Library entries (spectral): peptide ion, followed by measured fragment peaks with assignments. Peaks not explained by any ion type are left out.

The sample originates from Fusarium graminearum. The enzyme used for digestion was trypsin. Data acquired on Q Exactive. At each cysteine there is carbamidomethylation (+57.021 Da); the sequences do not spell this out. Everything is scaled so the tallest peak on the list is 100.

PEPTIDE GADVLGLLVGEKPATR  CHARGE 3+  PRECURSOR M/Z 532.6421
mz:129.066; RelativeIntensity:22; label:b2
mz:143.118; RelativeIntensity:6; label:internal-LG-CO
mz:171.113; RelativeIntensity:12; label:internal-LG
mz:175.119; RelativeIntensity:9; label:y1
mz:185.165; RelativeIntensity:9; label:internal-VL-CO
mz:187.108; RelativeIntensity:25; label:internal-DV-CO
mz:213.160; RelativeIntensity:8; label:internal-VL
mz:215.104; RelativeIntensity:8; label:internal-DV
mz:244.093; RelativeIntensity:57; label:b3
mz:270.182; RelativeIntensity:5; label:internal-VLG
mz:284.198; RelativeIntensity:42; label:internal-LGL
mz:315.167; RelativeIntensity:22; label:a4
mz:330.181; RelativeIntensity:5; label:y3-NH3
mz:343.162; RelativeIntensity:12; label:b4
mz:379.713; RelativeIntensity:13; label:y7^2+
mz:383.269; RelativeIntensity:8; label:internal-VLGL
mz:385.209; RelativeIntensity:7; label:internal-DVLG
mz:397.283; RelativeIntensity:6; label:internal-LGLL
mz:427.229; RelativeIntensity:4; label:y4-NH3
mz:429.247; RelativeIntensity:23; label:y8^2+
mz:444.258; RelativeIntensity:34; label:y4
mz:485.788; RelativeIntensity:23; label:y9^2+
mz:542.332; RelativeIntensity:7; label:y10^2+
mz:570.842; RelativeIntensity:34; label:y11^2+
mz:572.352; RelativeIntensity:24; label:y5
mz:627.385; RelativeIntensity:29; label:y12^2+
mz:701.400; RelativeIntensity:9; label:y6
mz:734.431; RelativeIntensity:5; label:y14^2+
mz:741.393; RelativeIntensity:4; label:y7-NH3
mz:758.417; RelativeIntensity:100; label:y7
mz:857.486; RelativeIntensity:63; label:y8
mz:970.573; RelativeIntensity:22; label:y9
mz:1140.673; RelativeIntensity:9; label:y11
Est. probability: 0.99

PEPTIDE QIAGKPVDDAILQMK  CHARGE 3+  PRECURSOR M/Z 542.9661
mz:129.066; RelativeIntensity:23; label:internal-AG
mz:129.103; RelativeIntensity:100; label:y1-H2O
mz:130.087; RelativeIntensity:13; label:y1-NH3
mz:147.113; RelativeIntensity:19; label:y1
mz:169.134; RelativeIntensity:28; label:internal-PV-CO
mz:186.124; RelativeIntensity:37; label:internal-GK
mz:197.129; RelativeIntensity:78; label:internal-PV
mz:199.181; RelativeIntensity:12; label:internal-IL-CO
mz:214.156; RelativeIntensity:43; label:a2
mz:224.140; RelativeIntensity:18; label:b2-H2O
mz:225.124; RelativeIntensity:11; label:b2-NH3
mz:227.176; RelativeIntensity:6; label:internal-IL
mz:242.151; RelativeIntensity:23; label:b2
mz:257.161; RelativeIntensity:11; label:internal-AGK
mz:260.144; RelativeIntensity:6; label:y2-H2O
mz:278.154; RelativeIntensity:43; label:y2
mz:289.177; RelativeIntensity:10; label:b6-H2O^2+
mz:295.177; RelativeIntensity:8; label:b3-H2O
mz:296.162; RelativeIntensity:7; label:b3-NH3
mz:302.100; RelativeIntensity:11; label:internal-DDA
mz:312.155; RelativeIntensity:14; label:internal-PVD
mz:352.199; RelativeIntensity:6; label:b4-H2O
mz:355.235; RelativeIntensity:7; label:internal-ILQ
mz:388.203; RelativeIntensity:14; label:y3-H2O
mz:389.186; RelativeIntensity:26; label:y3-NH3
mz:396.224; RelativeIntensity:8; label:b8-H2O^2+
mz:406.212; RelativeIntensity:22; label:y3
mz:415.182; RelativeIntensity:12; label:internal-DDAI
mz:427.183; RelativeIntensity:17; label:internal-PVDD
mz:453.739; RelativeIntensity:6; label:b9-H2O^2+
mz:480.295; RelativeIntensity:16; label:b5-H2O
mz:489.256; RelativeIntensity:12; label:b10-H2O^2+
mz:498.221; RelativeIntensity:18; label:internal-PVDDA
mz:519.298; RelativeIntensity:67; label:y4
mz:536.966; RelativeIntensity:23; label:p-H2O^3+
mz:545.798; RelativeIntensity:18; label:b11-H2O^2+
mz:565.300; RelativeIntensity:17; label:y10^2+
mz:611.303; RelativeIntensity:12; label:internal-PVDDAI
mz:632.382; RelativeIntensity:28; label:y5
mz:693.377; RelativeIntensity:7; label:y13^2+
mz:703.423; RelativeIntensity:16; label:y6
mz:818.446; RelativeIntensity:20; label:y7
mz:907.451; RelativeIntensity:15; label:b9-NH3
mz:933.476; RelativeIntensity:38; label:y8
mz:977.508; RelativeIntensity:6; label:b10-H2O
mz:978.497; RelativeIntensity:6; label:b10-NH3
mz:1032.542; RelativeIntensity:17; label:y9
mz:1129.594; RelativeIntensity:45; label:y10
Est. probability: 0.99

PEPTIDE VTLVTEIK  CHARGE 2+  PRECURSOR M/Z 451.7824
mz:72.082; RelativeIntensity:100; label:imm. V
mz:74.061; RelativeIntensity:6; label:imm. T
mz:84.045; RelativeIntensity:2; label:imm. E-H2O
mz:84.082; RelativeIntensity:7; label:imm. K-NH3
mz:86.097; RelativeIntensity:50; label:imm. L/I
mz:129.103; RelativeIntensity:10; label:y1-H2O
mz:130.087; RelativeIntensity:4; label:y1-NH3
mz:147.113; RelativeIntensity:13; label:y1
mz:173.129; RelativeIntensity:42; label:a2
mz:183.113; RelativeIntensity:13; label:b2-H2O
mz:185.166; RelativeIntensity:9; label:internal-LV-CO
mz:187.145; RelativeIntensity:13; label:internal-TL-CO
mz:197.129; RelativeIntensity:4; label:internal-TL-H2O
mz:201.124; RelativeIntensity:24; label:b2
mz:203.103; RelativeIntensity:1; label:internal-TE-CO
mz:213.160; RelativeIntensity:6; label:internal-LV
mz:215.140; RelativeIntensity:9; label:internal-TL
mz:231.098; RelativeIntensity:9; label:internal-TE
mz:242.186; RelativeIntensity:2; label:y2-H2O
mz:260.198; RelativeIntensity:21; label:y2
mz:296.197; RelativeIntensity:10; label:b3-H2O
mz:312.156; RelativeIntensity:6; label:internal-VTE-H2O
mz:314.208; RelativeIntensity:6; label:b3
mz:330.167; RelativeIntensity:5; label:internal-VTE
mz:344.182; RelativeIntensity:4; label:internal-TEI
mz:371.230; RelativeIntensity:5; label:y3-H2O
mz:389.241; RelativeIntensity:4; label:y3
mz:415.256; RelativeIntensity:4; label:internal-TLVT
mz:443.251; RelativeIntensity:10; label:internal-LVTE
mz:472.279; RelativeIntensity:2; label:y4-H2O
mz:490.288; RelativeIntensity:24; label:y4
mz:571.352; RelativeIntensity:2; label:y5-H2O
mz:589.358; RelativeIntensity:21; label:y5
mz:702.442; RelativeIntensity:21; label:y6
mz:803.489; RelativeIntensity:9; label:y7
Est. probability: 0.99

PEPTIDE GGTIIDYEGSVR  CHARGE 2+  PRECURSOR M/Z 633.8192
mz:102.056; RelativeIntensity:5; label:imm. E
mz:136.076; RelativeIntensity:8; label:imm. Y
mz:158.093; RelativeIntensity:8; label:y1-NH3
mz:175.120; RelativeIntensity:18; label:y1
mz:187.145; RelativeIntensity:15; label:internal-TI-CO
mz:188.104; RelativeIntensity:6; label:a3
mz:197.129; RelativeIntensity:7; label:internal-TI-H2O
mz:198.088; RelativeIntensity:20; label:b3-H2O
mz:199.181; RelativeIntensity:9; label:internal-II-CO
mz:215.140; RelativeIntensity:5; label:internal-TI
mz:216.098; RelativeIntensity:34; label:b3
mz:227.176; RelativeIntensity:3; label:internal-II
mz:257.162; RelativeIntensity:6; label:y2-NH3
mz:301.188; RelativeIntensity:14; label:a4
mz:311.172; RelativeIntensity:34; label:b4-H2O
mz:329.182; RelativeIntensity:17; label:b4
mz:401.215; RelativeIntensity:3; label:y4-NH3
mz:418.242; RelativeIntensity:24; label:y4
mz:424.256; RelativeIntensity:4; label:b5-H2O
mz:547.284; RelativeIntensity:15; label:y5
mz:710.349; RelativeIntensity:64; label:y6
mz:825.376; RelativeIntensity:92; label:y7
mz:938.460; RelativeIntensity:100; label:y8
mz:1051.542; RelativeIntensity:9; label:y9
Est. probability: 0.99

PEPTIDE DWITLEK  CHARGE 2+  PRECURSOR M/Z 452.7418
mz:74.061; RelativeIntensity:6; label:imm. T
mz:84.045; RelativeIntensity:4; label:imm. E-H2O
mz:84.082; RelativeIntensity:18; label:imm. K-NH3
mz:86.097; RelativeIntensity:40; label:imm. L/I
mz:88.040; RelativeIntensity:7; label:a1
mz:102.056; RelativeIntensity:4; label:imm. E
mz:129.103; RelativeIntensity:20; label:y1-H2O
mz:130.087; RelativeIntensity:15; label:y1-NH3
mz:147.113; RelativeIntensity:27; label:y1
mz:159.092; RelativeIntensity:14; label:imm. W
mz:187.145; RelativeIntensity:13; label:internal-IT-CO
mz:197.129; RelativeIntensity:7; label:internal-IT-H2O
mz:215.140; RelativeIntensity:23; label:internal-IT
mz:243.134; RelativeIntensity:6; label:internal-LE
mz:258.145; RelativeIntensity:28; label:y2-H2O
mz:274.119; RelativeIntensity:100; label:a2
mz:276.156; RelativeIntensity:24; label:y2
mz:284.103; RelativeIntensity:23; label:b2-H2O
mz:302.114; RelativeIntensity:35; label:b2
mz:310.212; RelativeIntensity:15; label:internal-ITL-H2O
mz:328.223; RelativeIntensity:4; label:internal-ITL
mz:344.182; RelativeIntensity:4; label:internal-TLE
mz:386.714; RelativeIntensity:4; label:y6-NH3^2+
mz:389.240; RelativeIntensity:17; label:y3
mz:490.289; RelativeIntensity:44; label:y4
mz:585.360; RelativeIntensity:3; label:y5-H2O
mz:603.373; RelativeIntensity:54; label:y5
Est. probability: 0.99